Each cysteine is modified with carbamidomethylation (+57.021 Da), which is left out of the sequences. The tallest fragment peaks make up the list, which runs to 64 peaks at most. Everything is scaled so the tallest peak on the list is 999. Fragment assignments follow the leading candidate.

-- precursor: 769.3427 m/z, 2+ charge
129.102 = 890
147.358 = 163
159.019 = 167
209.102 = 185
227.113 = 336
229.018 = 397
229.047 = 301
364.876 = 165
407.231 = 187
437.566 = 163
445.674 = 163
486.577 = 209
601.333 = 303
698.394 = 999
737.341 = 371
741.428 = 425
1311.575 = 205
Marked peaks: 227.113 -> y2, 1311.575 -> b12, 209.102 -> y2-H2O, 737.341 -> precursor-CH4SO(2+)
Candidates:
- KAAADLM(+15.99)AYCEAHA (toss-up)
Measured neutral mass: 1536.671 Da

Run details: The sample was obtained from Homo sapiens. The sample: material: frontal cortex; clinical group: Alzheimer's disease. The digest was prepared with Lys-N. Acquisition: HCD on Orbitrap Eclipse.